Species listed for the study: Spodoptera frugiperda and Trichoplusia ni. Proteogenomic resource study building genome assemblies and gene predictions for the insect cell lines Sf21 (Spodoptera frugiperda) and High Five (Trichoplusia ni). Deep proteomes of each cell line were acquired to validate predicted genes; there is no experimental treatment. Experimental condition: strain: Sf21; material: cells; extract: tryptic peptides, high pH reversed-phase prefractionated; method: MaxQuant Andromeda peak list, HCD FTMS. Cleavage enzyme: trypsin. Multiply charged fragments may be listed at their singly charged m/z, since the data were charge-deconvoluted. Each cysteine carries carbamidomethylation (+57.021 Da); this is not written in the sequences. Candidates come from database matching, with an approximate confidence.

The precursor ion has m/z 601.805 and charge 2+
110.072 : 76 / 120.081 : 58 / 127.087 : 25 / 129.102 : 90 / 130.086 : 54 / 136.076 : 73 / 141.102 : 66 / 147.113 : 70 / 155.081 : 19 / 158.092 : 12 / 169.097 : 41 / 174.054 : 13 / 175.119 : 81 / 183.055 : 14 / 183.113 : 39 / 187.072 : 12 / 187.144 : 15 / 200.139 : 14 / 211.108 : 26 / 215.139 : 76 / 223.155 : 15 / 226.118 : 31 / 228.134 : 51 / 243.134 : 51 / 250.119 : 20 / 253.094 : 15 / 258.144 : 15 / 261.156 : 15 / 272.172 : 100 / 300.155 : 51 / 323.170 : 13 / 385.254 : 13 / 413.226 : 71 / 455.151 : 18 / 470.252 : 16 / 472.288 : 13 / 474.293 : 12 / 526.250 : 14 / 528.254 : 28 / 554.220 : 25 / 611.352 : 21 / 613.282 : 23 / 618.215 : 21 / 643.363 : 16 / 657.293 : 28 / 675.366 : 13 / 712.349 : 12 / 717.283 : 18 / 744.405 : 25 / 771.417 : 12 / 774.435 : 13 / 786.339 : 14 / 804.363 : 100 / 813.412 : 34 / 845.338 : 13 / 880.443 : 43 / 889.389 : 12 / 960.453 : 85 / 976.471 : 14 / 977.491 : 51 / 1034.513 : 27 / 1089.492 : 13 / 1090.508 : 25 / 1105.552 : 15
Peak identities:
147.11 → y1+
526.25 → y4+
613.28 → y5+
712.35 → y6+
880.44 → y8+
977.49 → y9+
1034.51 → y10+
1105.55 → y11+
169.10 → b2+
226.12 → b3+
323.17 → b4+
129.10 → y1-H2O+
130.09 → y1-NH3+
258.14 → y2-H2O+
141.10 → a2+
136.08 → imm(Y)
Interpretation: PAGPPAVSYSEK (0.99)
Modifications: none; Formula: C54H83N13O18; Intensity explained: 30%; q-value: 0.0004; Observed mass: 1201.595 Da; Order taken from the database: P5-A6, Y9-E11